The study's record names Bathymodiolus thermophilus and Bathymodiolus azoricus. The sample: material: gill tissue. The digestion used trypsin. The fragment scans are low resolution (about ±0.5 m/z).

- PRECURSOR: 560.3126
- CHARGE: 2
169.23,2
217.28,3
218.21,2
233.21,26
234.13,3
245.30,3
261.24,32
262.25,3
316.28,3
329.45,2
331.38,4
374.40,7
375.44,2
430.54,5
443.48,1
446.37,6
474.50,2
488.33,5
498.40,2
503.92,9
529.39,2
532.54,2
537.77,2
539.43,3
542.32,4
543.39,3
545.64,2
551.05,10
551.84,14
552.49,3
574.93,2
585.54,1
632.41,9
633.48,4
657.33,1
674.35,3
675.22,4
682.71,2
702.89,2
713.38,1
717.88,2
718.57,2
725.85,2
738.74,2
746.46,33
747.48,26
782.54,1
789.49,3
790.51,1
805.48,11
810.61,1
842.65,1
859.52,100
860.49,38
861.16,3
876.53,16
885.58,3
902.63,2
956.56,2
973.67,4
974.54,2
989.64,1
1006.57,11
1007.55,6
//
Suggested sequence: IFLNWDIAK - 0.99
Chemical formula: C55H82N12O13
Calculated monoisotopic mass: 1118.6124 Da
Explained intensity: 68%
Bonds covered: 8 of 8
Neutral mass: 1118.611 Da
Peak annotations: 233.21 [a2]; 261.24 [b2]; 331.38 [y3]; 374.40 [b3]; 375.44 [b3 iso1]; 446.37 [y4]; 488.33 [b4]; 503.92 [y8 2+]; 551.05 [precursor-H2O 2+]; 632.41 [y5]; 633.48 [y5 iso1]; 674.35 [b5]; 746.46 [y6]; 789.49 [b6]; 790.51 [b6 iso1]; 859.52 [y7]; 860.49 [y7 iso1]; 885.58 [b7-NH3]; 902.63 [b7]; 956.56 [b8-NH3]; 973.67 [b8]; 974.54 [b8 iso1]; 1006.57 [y8]; 1007.55 [y8 iso1]